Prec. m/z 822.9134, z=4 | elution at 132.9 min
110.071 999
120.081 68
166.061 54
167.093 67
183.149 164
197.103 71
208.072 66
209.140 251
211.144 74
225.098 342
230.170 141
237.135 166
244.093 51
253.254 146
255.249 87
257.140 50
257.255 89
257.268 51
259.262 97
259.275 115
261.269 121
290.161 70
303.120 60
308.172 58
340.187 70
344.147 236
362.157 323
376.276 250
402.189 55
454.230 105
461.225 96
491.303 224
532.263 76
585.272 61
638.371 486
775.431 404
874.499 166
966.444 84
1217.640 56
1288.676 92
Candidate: SHHVAFSAELTHPIENMVADEVVHFDK(+229.16)
Certainty: good, 90%
PTMs: a TMT 6/10/11-plex tag on K27 | Monoisotopic mass: 3287.6236 Da | Intensity explained: 82% | Backbone bonds with an ion: 12 of 26 | Source protein: C1q domain-containing protein (MGAL_10B068460, A0A8B6BRR3) | Protein's organism: Mytilus galloprovincialis | Neutral mass: 3287.624 Da | Residues whose order the peaks leave open: S1-H2, F6-E9, L10-V18, D20-V22
Ions assigned:
H immonium	110.071
F immonium	120.081
int PI-CO	183.149
a2	197.103
int HV-CO	209.140
int PI	211.144
b2	225.098
cleaved tag	230.170
int HV	237.135
int EN	244.093
int HVA	308.172
int PIE	340.187
b3-H2O	344.147
b3	362.157
y1	376.276
int PIEN	454.230
b4	461.225
y2	491.303
b5	532.263
int PIENM	585.272
y3	638.371
y4	775.431
y5	874.499
b9	966.444
y8	1217.640
y9	1288.676

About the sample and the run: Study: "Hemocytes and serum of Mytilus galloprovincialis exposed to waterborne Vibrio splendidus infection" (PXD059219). Taxon: Mytilus galloprovincialis. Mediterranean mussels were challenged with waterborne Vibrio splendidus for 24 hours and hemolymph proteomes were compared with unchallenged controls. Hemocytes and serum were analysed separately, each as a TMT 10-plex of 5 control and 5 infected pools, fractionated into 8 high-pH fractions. Proteolysis was carried out with trypsin. The instrument used was LTQ Orbitrap Elite.